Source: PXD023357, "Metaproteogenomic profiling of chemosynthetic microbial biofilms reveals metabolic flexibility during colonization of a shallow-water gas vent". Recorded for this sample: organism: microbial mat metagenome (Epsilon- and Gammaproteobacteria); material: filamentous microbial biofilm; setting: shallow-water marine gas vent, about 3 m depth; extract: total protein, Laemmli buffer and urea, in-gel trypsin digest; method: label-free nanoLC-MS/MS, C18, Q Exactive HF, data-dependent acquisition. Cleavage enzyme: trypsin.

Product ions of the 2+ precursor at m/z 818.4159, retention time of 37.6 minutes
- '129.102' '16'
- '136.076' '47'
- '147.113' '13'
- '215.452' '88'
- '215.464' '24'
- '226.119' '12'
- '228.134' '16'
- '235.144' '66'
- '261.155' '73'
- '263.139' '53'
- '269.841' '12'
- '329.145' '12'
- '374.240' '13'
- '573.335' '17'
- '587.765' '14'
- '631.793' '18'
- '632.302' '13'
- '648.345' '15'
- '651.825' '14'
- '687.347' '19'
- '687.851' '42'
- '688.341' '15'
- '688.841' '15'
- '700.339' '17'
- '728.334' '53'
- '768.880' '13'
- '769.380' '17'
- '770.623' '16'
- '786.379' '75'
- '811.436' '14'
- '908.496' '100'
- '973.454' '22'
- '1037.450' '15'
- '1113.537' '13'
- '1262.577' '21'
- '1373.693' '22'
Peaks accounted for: 908.50 = y8 | 261.16 = y2 | 235.14 = a2 | 728.33 = b7 | 263.14 = b2 | 136.08 = immonium Y | 1373.69 = y13 | 1262.58 = b12 | 687.35 = y13++ | 631.79 = b12++ | 700.34 = a7 | 573.34 = y5 | 769.38 = y14++ 13C | 129.10 = y1-H2O | 228.13 = internal-IN | 688.84 = b13++ 13C | 688.34 = b13++ | 648.35 = internal-PHTAQI | 811.44 = y7 | 651.83 = y12++ | 147.11 = y1 | 768.88 = y14++ | 374.24 = y3 | 329.15 = internal-AGAE
Proposed sequence: VYAGAEHPHTAQINK (near certain, 99%)
Chemical formula: C72H110N22O22; Monoisotopic mass: 1634.8165 Da; Mass error: +0.5 ppm